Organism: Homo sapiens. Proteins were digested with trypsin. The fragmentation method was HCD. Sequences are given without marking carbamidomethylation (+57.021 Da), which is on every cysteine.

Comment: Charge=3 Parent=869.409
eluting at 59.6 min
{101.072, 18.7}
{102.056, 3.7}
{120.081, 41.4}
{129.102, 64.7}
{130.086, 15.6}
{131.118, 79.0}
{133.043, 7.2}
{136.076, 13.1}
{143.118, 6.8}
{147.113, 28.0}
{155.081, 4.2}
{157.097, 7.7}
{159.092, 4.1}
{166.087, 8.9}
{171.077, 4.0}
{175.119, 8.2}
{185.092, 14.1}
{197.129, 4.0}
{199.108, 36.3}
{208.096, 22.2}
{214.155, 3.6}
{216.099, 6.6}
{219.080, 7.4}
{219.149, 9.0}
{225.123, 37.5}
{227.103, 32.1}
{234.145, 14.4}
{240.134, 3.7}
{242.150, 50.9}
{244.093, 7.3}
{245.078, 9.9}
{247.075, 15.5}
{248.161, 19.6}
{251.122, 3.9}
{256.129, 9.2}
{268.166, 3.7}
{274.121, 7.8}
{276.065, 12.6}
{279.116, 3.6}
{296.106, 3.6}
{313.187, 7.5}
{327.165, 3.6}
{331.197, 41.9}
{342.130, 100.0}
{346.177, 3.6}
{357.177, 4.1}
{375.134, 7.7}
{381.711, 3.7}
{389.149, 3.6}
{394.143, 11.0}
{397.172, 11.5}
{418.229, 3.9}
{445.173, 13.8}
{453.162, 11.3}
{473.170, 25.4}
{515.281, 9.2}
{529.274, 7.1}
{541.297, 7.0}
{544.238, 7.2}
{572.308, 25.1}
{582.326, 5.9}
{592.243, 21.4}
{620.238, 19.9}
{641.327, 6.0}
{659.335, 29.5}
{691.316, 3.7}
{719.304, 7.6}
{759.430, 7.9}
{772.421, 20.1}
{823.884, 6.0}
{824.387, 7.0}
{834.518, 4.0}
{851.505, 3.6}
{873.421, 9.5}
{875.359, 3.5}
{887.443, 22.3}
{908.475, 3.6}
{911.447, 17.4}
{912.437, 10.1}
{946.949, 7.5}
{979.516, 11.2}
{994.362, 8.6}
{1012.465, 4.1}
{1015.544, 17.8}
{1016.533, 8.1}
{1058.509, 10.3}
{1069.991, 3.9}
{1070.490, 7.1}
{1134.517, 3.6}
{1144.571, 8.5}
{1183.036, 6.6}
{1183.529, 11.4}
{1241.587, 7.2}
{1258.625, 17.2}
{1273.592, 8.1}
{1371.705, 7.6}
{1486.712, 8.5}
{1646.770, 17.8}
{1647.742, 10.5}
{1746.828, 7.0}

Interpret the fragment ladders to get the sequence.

The precursor has m/z 869.409 and charge 3+, which gives a neutral mass of 2605.205 Da.

Here is the y series, read from the C-terminus and starting from water plus a proton (19.018):
y1 147.113: +128.095 = K
y2 234.145: +87.032 = S
y3 331.197: +97.052 = P
y4 418.229: +87.032 = S
y5 515.281: +97.052 = P
y6 572.308: +57.027 = G
y7 659.335: +87.027 = S
y8 772.421: +113.086 = L/I
y9 887.443: +115.022 = D
y10 1015.544: +128.101 = K
y11 1144.571: +129.027 = E
y12 1258.625: +114.054 = N
y13 1371.705: +113.080 = L/I
y14 1486.712: +115.007 = D
MH+ exceeds the last y ion by 1119.50, corresponding to an open gap

What the steps support is [1119.50 Da]DLNEKDLSGPSPSK; they leave the rest open. Mass does not tell L from I, so L stands for either.

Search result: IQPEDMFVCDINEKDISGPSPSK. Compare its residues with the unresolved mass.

The gap of 1119.50 is IQPEDMFVC[Carbamidomethyl], calculated 1119.473.
Calculated mass 2605.204 Da; observed 2605.205 Da.

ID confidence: 0.99
Ions assigned:
ion	m/z
y1 +K	147.11
y2 +S	234.15
y3 +P	331.20
y4 +S	418.23
y5 +P	515.28
y6 +G	572.31
y7 +S	659.34
y8 +I	772.42
y9 +D	887.44
y10 +K	1015.54
y11 +E	1144.57
y12 +N	1258.63
y13 +I	1371.71
y14 +D	1486.71
y15 +C	1646.77
y15(2+)	823.88
y16(2+) +V	873.42
y17(2+) +F	946.95
y18(2+) +M	1012.47
y19(2+) +D	1069.99
y20(2+) +E	1134.52
y21(2+) +P	1183.04
b2 +IQ	242.15
y1-H2O	129.10
y1-NH3	130.09
y3-H2O	313.19
y3-H2O(2+)	157.10
y7-H2O	641.33
y12-NH3	1241.59
b2-NH3	225.12
a2	214.16
internal PED	342.13
internal INE	357.18
internal VCD	375.13
internal CDI	389.15
internal DMF	394.14
internal PEDM	473.17
internal PEDMF	620.24
internal PEDMFV	719.30
immonium Q	101.07
immonium E	102.06
immonium F	120.08
immonium C(cam)	133.04
y15(2+) isotope	824.39
y19(2+) isotope	1070.49
y21(2+) isotope	1183.53